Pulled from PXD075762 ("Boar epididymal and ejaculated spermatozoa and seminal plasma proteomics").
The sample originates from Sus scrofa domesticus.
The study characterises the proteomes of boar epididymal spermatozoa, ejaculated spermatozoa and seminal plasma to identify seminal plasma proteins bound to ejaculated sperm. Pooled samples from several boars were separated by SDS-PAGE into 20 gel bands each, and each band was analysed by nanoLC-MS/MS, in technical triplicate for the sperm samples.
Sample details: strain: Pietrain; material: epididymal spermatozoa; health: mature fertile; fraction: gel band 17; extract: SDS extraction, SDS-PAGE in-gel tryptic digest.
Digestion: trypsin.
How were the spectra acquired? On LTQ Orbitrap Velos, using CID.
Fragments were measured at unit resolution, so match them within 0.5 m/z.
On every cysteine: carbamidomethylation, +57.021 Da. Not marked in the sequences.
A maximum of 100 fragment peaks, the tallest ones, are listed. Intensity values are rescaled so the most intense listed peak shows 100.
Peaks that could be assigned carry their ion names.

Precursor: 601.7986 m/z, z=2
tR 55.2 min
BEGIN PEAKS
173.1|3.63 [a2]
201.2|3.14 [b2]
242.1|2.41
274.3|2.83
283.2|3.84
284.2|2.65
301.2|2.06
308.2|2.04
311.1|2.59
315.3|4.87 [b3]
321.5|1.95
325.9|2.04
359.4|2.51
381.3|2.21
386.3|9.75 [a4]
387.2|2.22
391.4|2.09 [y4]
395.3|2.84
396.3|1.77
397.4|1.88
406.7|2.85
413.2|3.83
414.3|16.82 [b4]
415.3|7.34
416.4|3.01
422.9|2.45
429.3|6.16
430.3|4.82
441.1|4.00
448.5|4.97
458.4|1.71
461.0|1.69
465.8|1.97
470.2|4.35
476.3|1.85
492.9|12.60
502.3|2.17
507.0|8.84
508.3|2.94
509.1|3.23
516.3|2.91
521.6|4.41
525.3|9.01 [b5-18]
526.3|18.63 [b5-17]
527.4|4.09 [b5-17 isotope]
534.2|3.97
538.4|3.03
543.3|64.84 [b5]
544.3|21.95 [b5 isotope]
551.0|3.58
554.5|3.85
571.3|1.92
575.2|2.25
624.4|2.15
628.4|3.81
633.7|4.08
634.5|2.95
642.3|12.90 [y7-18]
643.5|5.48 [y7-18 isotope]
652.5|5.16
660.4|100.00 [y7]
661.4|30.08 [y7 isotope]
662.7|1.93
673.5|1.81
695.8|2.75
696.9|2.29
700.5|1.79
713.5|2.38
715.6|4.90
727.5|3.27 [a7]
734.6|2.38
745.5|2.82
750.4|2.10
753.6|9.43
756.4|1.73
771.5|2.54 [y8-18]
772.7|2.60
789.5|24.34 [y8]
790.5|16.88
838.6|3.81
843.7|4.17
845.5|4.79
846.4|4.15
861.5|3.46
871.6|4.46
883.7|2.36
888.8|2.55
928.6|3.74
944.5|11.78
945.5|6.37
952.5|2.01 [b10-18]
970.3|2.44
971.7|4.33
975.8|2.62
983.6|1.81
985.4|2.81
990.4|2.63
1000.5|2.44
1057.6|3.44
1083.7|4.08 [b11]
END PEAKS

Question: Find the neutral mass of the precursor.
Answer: A neutral mass of 1201.583 Da follows from (m/z − 1.00728) × 2.

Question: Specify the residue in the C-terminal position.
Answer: It is threonine (T).

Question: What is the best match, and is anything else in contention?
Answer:
  SLNVEPDGTGLT (prob. 0.99)

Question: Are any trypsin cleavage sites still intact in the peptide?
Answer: No, none.

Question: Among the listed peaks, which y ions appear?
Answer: y4, y7 and y8.

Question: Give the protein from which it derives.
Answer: Peroxiredoxin-5 (PRDX5, A0A8D0VPF4), residues 148 to 159.

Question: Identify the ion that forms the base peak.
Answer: The identity of the m/z 660.4 peak is y7: the last 7 residues (PDGTGLT), charge 1+.